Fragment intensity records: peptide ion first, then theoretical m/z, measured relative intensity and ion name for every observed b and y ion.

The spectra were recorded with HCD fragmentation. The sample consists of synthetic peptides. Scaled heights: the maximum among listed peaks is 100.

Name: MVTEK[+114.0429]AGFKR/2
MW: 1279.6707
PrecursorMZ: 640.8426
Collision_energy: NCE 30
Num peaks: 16
175.119 21 y1+
231.116 25 b2+
303.214 5 y2+
332.164 9 b3+
410.743 6 y6++
450.282 4 y3+
475.264 8 y7++
507.304 20 y4+
525.788 100 y8++
575.322 23 y9++
578.341 34 y5+
703.344 7 b5+
820.479 27 y6+
949.521 25 y7+
1050.569 87 y8+
1149.637 5 y9+

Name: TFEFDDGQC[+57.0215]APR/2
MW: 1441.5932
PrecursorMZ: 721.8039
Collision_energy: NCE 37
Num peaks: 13
175.119 13 y1+
249.123 88 b2+
272.172 39 y2+
343.209 19 y3+
378.166 14 b3+
503.239 24 y4+
631.298 8 y5+
688.320 100 y6+
803.346 63 y7+
918.373 67 y8+
1065.442 75 y9+
1194.484 58 y10+
1341.553 1 y11+

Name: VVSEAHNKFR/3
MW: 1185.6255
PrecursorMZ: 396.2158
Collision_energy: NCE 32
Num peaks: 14
175.119 40 y1+
199.144 14 b2+
322.187 11 y2+
351.196 58 y5++
386.714 56 y6++
450.282 23 y3+
451.236 8 y7++
494.752 100 y8++
544.286 28 y9++
564.325 68 y4+
701.384 37 y5+
772.421 34 y6+
901.464 9 y7+
988.496 5 y8+

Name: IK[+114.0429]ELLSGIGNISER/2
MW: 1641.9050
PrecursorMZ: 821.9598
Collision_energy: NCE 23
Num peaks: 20
175.119 9 y1+
356.229 26 b2+
391.194 21 y3+
485.272 23 b3+
504.278 8 y4+
598.356 29 b4+
618.321 7 y5+
675.342 55 y6+
711.440 55 b5+
765.418 45 y13++
788.426 8 y7+
798.472 23 b6+
845.448 43 y8+
932.480 100 y9+
968.578 37 b8+
1045.564 47 y10+
1158.648 32 y11+
1252.726 15 b11+
1287.690 58 y12+
1468.801 7 b13+